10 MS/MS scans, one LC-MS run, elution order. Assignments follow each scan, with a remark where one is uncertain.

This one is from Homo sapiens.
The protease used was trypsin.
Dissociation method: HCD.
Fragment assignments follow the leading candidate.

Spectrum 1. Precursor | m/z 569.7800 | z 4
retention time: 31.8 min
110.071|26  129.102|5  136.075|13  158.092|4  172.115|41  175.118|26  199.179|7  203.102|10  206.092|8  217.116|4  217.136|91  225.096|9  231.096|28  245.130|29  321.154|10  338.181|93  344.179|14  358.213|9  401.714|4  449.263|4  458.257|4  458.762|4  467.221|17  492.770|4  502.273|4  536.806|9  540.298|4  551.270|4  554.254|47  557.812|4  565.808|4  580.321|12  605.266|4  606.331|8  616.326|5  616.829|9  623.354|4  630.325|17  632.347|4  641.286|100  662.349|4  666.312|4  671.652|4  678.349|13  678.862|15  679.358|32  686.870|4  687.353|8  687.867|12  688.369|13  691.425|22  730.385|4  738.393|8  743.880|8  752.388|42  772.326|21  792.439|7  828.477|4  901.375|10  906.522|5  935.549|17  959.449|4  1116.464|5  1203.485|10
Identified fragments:
175.118: y_1+ +R
338.181: y_2+ +Y
467.221: y_3+ +E
554.254: y_4+ +S
641.286: y_5+ +S
772.326: y_6+ +M
901.375: y_7+ +E
1116.464: y_9+ +SQ
1203.485: y_10+ +S
688.369: b_12++
158.092: y_1-NH3+
679.358: b_12-H2O++
743.880: b_13-H2O++
225.096: HS internal
110.071: H immonium
136.075: Y immonium
Assignment: [+42.0106]-MLLVTKAHHSSQEMSSEYR - 75%; or MLLVTK[+42.0106]AHHSSQEMSSEYR - 10%

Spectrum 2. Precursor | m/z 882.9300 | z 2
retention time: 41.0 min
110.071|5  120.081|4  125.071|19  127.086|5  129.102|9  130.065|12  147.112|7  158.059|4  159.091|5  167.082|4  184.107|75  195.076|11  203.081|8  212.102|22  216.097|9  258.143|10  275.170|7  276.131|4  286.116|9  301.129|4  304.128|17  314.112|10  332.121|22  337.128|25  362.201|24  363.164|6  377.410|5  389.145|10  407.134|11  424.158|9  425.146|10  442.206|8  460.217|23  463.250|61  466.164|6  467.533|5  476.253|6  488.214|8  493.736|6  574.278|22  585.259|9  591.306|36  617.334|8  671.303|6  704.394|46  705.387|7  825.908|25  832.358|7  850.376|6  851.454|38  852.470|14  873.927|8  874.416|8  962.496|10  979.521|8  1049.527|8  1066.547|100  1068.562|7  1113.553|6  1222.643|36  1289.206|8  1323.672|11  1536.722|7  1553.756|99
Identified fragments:
147.112: y_1+ +K
275.170: y_2+ +Q
362.201: y_3+ +S
463.250: y_4+ +T
591.306: y_5+ +Q
704.394: y_6+ +L
851.454: y_7+ +F
979.521: y_8+ +Q
1066.547: y_9+ +S
1222.643: y_11+ +GV
1323.672: y_12+ +T
129.102: y_1-H2O+
258.143: y_2-NH3+
574.278: y_5-NH3+
962.496: y_8-NH3+
1049.527: y_9-NH3+
424.158: b_3-H2O+
425.146: b_3-NH3+
873.927: prec-H2O++
874.416: prec-NH3++
216.097: SQ internal
276.131: QF internal
363.164: SQF internal
442.206: PWTG internal
120.081: F immonium
159.091: W immonium
Assignment: [+43.0058]-N[+0.9840]PWTGVSQFLQTSQK - 80%; or [+43.0058]-NPWTGVSQFLQTSQK selected as M+1 - 15%

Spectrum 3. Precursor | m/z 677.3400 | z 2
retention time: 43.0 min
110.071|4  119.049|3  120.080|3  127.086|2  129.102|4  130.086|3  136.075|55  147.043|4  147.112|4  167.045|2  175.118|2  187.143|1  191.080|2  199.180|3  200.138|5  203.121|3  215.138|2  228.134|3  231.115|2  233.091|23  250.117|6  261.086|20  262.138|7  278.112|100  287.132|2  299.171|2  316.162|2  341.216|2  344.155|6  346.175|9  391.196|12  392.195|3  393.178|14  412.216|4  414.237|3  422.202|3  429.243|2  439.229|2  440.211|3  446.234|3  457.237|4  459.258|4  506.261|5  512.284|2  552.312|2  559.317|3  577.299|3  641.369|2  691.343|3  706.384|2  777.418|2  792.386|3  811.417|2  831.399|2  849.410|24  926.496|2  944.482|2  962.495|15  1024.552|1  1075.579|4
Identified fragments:
147.112: y_1+ +K
262.138: y_2+ +D
393.178: y_3+ +M
506.261: y_4+ +I
577.299: y_5+ +A
691.343: y_6+ +N
346.175: y_6++
792.386: y_7+ +T
849.410: y_8+ +G
962.495: y_9+ +L
1075.579: y_10+ +I
278.112: b_2+ +YN
391.196: b_3+ +I
129.102: y_1-H2O+
130.086: y_1-NH3+
831.399: y_8-H2O+
944.482: y_9-H2O+
261.086: b_2-NH3+
250.117: a_2+
200.138: NI-CO internal
228.134: NI internal
287.132: TNA internal
299.171: NAI internal
341.216: NIL internal
344.155: GTNA internal
136.075: Y immonium
Assignment: YNILGTNAIMDK selected as M+1 - 90%

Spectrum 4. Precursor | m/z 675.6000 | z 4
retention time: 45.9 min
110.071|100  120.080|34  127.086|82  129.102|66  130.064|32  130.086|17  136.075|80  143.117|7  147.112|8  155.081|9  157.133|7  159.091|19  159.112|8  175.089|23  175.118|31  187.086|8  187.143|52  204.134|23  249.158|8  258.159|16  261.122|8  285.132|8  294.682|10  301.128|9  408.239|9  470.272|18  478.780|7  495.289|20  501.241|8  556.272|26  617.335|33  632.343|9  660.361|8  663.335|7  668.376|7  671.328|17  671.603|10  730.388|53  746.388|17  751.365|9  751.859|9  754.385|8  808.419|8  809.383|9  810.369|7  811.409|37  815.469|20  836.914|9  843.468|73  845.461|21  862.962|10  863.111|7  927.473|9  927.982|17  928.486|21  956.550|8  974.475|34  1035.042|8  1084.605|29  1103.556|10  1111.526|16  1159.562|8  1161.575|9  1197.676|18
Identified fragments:
147.112: y_1+ +K
204.134: y_2+ +G
495.289: y_4+ +YK
632.343: y_5+ +H
746.388: y_6+ +N
845.461: y_7+ +V
1103.556: y_9+ +Q[+0.9840]E
751.859: y_12++ +HFD
836.914: y_14++ +GL
470.272: b_4+
730.388: b_6+ +PY
843.468: b_7+ +I
956.550: b_8+ +I
478.780: b_8++
1084.605: b_10+ +AG
1197.676: b_11+ +L
927.982: b_16++
129.102: y_1-H2O+
130.086: y_1-NH3+
157.133: a_2+
815.469: a_7+
261.122: PY internal
285.132: HF internal
301.128: HY internal
110.071: H immonium
120.080: F immonium
136.075: Y immonium
928.486: b_16++ isotope
Assignment: LAERPYIIAGLHFDQ[+0.9840]EVNHYKGK - 75%; or LAERPYIIAGLHFDQEVNHYKGK selected as M+1 - 20%

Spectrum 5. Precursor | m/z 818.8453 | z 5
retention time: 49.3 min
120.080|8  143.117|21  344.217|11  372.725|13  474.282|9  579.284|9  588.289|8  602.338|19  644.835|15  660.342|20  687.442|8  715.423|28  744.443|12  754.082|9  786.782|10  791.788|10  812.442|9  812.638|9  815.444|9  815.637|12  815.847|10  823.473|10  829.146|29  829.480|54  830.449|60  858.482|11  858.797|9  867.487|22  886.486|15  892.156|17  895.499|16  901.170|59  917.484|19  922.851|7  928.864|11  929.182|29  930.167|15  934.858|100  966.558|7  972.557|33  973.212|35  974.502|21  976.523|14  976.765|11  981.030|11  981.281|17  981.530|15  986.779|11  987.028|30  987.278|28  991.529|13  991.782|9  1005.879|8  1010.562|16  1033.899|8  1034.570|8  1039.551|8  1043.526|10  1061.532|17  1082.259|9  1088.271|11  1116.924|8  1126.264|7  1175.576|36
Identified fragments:
744.443: y_6+
372.725: y_6++
829.146: y_20+++
867.487: y_21+++ +D
901.170: y_22+++ +T
934.858: y_23+++ +T
972.557: y_24+++ +L
1010.562: y_25+++ +N
474.282: b_4+
602.338: b_5+ +Q
715.423: b_6+ +I
830.449: b_7+ +D
917.484: b_8+ +S
974.502: b_9+ +G
1061.532: b_10+ +S
1175.576: b_11+ +N
588.289: b_11++
644.835: b_12++ +L
812.442: b_7-H2O+
1043.526: b_10-H2O+
579.284: b_11-H2O++
143.117: a_2+
815.444: prec-NH3^5
120.080: F immonium
829.480: y_20+++ isotope
Assignment: GIFRQIDSGSNLTTDLIVQRIITNRLEYEARNQKK - 90%

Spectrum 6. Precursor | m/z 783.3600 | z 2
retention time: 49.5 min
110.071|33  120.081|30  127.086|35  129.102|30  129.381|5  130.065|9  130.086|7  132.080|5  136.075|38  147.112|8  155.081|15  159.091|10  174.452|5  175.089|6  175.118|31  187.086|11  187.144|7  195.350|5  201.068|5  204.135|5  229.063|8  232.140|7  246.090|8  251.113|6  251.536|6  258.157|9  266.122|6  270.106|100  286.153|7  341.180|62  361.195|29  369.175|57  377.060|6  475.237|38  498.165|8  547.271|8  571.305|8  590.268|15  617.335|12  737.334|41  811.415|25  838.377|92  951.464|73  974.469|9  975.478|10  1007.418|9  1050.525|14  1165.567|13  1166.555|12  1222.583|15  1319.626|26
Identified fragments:
175.118: y_1+ +R
361.195: y_2+ +W
475.237: y_3+ +N
590.268: y_4+ +D
737.334: y_5+ +F
838.377: y_6+ +T
951.464: y_7+ +I
1050.525: y_8+ +V
1165.567: y_9+ +D
1222.583: y_10+ +G
1319.626: y_11+ +P
246.090: b_2+ +MN
975.478: b_9+
229.063: b_2-NH3+
498.165: b_5-NH3+
127.086: PG-CO internal
155.081: PG internal
270.106: PGD internal
369.175: PGDV internal
120.081: F immonium
159.091: W immonium
Assignment: MNPGDVITFDNWR selected as M+1 - 90%

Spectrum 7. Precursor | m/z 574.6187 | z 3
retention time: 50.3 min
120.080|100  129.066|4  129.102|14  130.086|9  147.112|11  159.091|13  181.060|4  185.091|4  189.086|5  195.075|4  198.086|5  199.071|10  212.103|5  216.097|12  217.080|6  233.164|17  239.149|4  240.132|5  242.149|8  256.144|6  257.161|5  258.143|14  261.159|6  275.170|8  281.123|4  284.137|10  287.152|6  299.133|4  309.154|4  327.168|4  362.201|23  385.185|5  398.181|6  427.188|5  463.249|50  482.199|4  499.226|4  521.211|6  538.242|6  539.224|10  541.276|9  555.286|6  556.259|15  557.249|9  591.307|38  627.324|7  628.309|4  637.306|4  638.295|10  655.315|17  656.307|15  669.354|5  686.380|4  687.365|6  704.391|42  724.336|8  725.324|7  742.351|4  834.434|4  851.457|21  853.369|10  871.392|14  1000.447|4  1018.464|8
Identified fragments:
147.112: y_1+ +K
275.170: y_2+ +Q
362.201: y_3+ +S
463.249: y_4+ +T
591.307: y_5+ +Q
704.391: y_6+ +L
851.457: y_7+ +F
212.103: b_2+ +NP
398.181: b_3+ +W
499.226: b_4+ +T
655.315: b_6+ +GV
742.351: b_7+ +S
871.392: b_8+ +Q[+0.9840]
1018.464: b_9+ +F
129.102: y_1-H2O+
130.086: y_1-NH3+
257.161: y_2-H2O+
258.143: y_2-NH3+
287.152: y_5-H2O++
686.380: y_6-H2O+
687.365: y_6-NH3+
834.434: y_7-NH3+
195.075: b_2-NH3+
482.199: b_4-NH3+
538.242: b_5-H2O+
539.224: b_5-NH3+
637.306: b_6-H2O+
638.295: b_6-NH3+
724.336: b_7-H2O+
725.324: b_7-NH3+
1000.447: b_9-H2O+
627.324: a_6+
189.086: TS internal
198.086: SQ-H2O internal
199.071: SQ[+0.9840]-H2O internal
216.097: SQ internal
217.080: SQ[+0.9840] internal
233.164: FL-CO internal
242.149: LQ internal
256.144: PW-CO internal
261.159: FL internal
284.137: PW internal
385.185: PWT internal
541.276: PWTGV internal
628.309: PWTGVS internal
120.080: F immonium
159.091: W immonium
Assignment: NPWTGVSQ[+0.9840]FLQTSQK - 95%

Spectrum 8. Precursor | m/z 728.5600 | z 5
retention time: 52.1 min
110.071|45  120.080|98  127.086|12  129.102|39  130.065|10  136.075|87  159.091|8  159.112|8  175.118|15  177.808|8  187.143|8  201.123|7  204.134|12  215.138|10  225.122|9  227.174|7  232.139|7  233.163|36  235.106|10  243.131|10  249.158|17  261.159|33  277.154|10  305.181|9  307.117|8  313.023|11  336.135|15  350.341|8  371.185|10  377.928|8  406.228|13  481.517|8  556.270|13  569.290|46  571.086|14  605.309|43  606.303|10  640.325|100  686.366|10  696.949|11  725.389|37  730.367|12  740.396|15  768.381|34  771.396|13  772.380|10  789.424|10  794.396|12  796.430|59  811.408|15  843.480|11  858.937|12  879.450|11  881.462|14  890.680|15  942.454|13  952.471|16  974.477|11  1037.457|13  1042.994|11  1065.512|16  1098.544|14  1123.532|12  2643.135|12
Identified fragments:
204.134: y_2+ +GK
305.181: y_3+ +T
406.228: y_4+ +T
569.290: y_5+ +Y
640.325: y_6+ +A
1098.544: y_28+++
768.381: b_6+
881.462: b_7+ +L
794.396: b_13++
129.102: y_1-H2O+
942.454: b_15-H2O++
187.143: LT-CO internal
215.138: LT internal
233.163: FL-CO internal
235.106: AY internal
249.158: LY-CO internal
261.159: FL internal
277.154: LY internal
336.135: MGF internal
110.071: H immonium
120.080: F immonium
136.075: Y immonium
159.091: W immonium
Assignment: RMGFLYLTFYGHTWQVQDKIDANNVAYTTGK selected as M+1 - 45%; or RMGFLYLTFYGHTWQ[+0.9840]VQDKIDANNVAYTTGK - 20%; or RMGFLYLTFYGHTWQVQ[+0.9840]DKIDANNVAYTTGK - 15%

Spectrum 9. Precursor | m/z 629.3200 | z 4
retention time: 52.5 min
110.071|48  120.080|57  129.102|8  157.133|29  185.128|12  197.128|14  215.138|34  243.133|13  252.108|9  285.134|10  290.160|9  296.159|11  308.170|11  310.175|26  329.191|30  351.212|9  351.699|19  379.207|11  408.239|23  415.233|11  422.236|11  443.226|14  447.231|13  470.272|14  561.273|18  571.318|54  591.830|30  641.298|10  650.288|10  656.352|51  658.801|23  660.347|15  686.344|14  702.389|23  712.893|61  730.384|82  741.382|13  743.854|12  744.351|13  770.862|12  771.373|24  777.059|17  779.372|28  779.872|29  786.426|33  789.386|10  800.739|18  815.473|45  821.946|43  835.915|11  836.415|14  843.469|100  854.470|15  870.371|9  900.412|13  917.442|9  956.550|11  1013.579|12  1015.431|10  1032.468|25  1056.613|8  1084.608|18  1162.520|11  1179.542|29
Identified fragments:
310.175: y_2+ +YK
447.231: y_3+ +H
561.273: y_4+ +N
660.347: y_5+ +V
789.386: y_6+ +E
917.442: y_7+ +Q
1032.468: y_8+ +D
1179.542: y_9+ +F
658.801: y_10++ +H
743.854: y_12++ +GL
779.372: y_13++ +A
835.915: y_14++ +I
777.059: y_19+++
800.739: y_20+++ +A
185.128: b_2+ +LA
470.272: b_4+ +ER
730.384: b_6+ +PY
843.469: b_7+ +I
422.236: b_7++
956.550: b_8+ +I
1084.608: b_10+ +AG
129.102: y_1-H2O+
771.373: y_6-H2O+
900.412: y_7-NH3+
1162.520: y_9-NH3+
650.288: y_10-NH3++
770.862: y_13-NH3++
296.159: b_3-H2O+
157.133: a_2+
702.389: a_6+
815.473: a_7+
1056.613: a_10+
252.108: NH internal
285.134: HF internal
308.170: GLH internal
379.207: AGLH internal
110.071: H immonium
120.080: F immonium
744.351: y_12++ isotope
779.872: y_13++ isotope
836.415: y_14++ isotope
Assignment: LAERPYIIAGLHFDQEVNHYK selected as M+1 - 90%

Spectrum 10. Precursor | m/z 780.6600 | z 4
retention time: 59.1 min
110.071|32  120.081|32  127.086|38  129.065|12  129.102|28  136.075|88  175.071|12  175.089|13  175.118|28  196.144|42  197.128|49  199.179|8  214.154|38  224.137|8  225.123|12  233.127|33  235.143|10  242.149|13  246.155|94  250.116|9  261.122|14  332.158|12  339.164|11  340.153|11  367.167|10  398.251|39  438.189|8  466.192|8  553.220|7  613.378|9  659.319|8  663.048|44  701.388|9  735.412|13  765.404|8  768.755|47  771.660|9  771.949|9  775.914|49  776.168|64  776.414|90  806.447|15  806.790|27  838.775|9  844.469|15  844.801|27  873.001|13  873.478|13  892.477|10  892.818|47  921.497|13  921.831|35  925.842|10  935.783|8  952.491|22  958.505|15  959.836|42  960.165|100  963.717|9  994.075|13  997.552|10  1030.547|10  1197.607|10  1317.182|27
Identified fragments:
175.118: y_1+ +R
246.155: y_2+ +A
994.075: y_16++
663.048: y_16+++
701.388: y_17+++ +D
768.755: y_19+++ +TT
806.447: y_20+++ +L
844.801: y_21+++ +N[+0.9840]
892.818: y_23+++ +GS
921.831: y_24+++ +S
960.165: y_25+++ +D
242.149: b_2+ +QI
261.122: y_4-NH3++
224.137: b_2-H2O+
225.123: b_2-NH3+
339.164: b_3-H2O+
340.153: b_3-NH3+
214.154: a_2+
776.168: prec-H2O++++
776.414: prec-NH3++++
398.251: QRI internal
136.075: Y immonium
Assignment: QIDSGSN[+0.9840]LTTDLIVQRIITNRLEYEAR - 70%; or QIDSGSNLTTDLIVQRIITNRLEYEAR selected as M+1 - 10%; or QIDSGSNLTTDLIVQRIITN[+0.9840]RLEYEAR - 5%